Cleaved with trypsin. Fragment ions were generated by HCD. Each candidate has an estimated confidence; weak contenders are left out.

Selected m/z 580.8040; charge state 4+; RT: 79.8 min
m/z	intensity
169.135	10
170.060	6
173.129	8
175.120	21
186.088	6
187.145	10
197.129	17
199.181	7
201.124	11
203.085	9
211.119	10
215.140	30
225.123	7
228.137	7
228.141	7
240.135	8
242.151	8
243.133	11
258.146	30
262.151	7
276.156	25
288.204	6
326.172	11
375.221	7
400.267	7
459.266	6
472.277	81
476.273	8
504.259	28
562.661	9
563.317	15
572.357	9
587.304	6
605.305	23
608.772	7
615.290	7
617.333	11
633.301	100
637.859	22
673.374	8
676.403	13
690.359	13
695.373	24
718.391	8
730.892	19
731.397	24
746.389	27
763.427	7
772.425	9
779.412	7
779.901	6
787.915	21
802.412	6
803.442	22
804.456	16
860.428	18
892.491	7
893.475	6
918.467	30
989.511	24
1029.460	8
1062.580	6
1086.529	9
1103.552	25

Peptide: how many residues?
20 amino acid residues.

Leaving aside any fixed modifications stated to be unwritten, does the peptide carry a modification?
The answer is no.

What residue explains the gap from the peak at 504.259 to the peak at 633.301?
The residue matching the gap of 129.042 is glutamate (E), residue mass 129.043.

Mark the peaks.
633.301: b5
472.277: y4
258.146: y2-H2O
215.140: int TL
504.259: b4
746.389: b6
276.156: y2
731.397: y13^2 isotope
695.373: y12^2
605.305: a5
637.859: y11^2
787.915: y14^2
730.892: y13^2
860.428: b7
197.129: int PV
243.133: int EL
326.172: int LDP
211.119: b2-NH3
187.145: int TL-CO
169.135: int PV-CO
1029.460: b9-NH3
718.391: a6
615.290: b5-H2O
228.137: int LN
225.123: int EL-H2O
587.304: y5
186.088: int NA

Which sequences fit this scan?
ARFEELNADLFRGTLDPVEK, high

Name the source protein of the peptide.
Heat shock cognate 71 kDa protein (HSPA8, P11142), residues 300 to 319.

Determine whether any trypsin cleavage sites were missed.
2 altogether: after R2 and R12.

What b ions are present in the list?
b4, b5, b6 and b7.

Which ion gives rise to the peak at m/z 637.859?
Peak at m/z 637.859, assigned y11^2: the last 11 residues (LFRGTLDPVEK), charge 2+.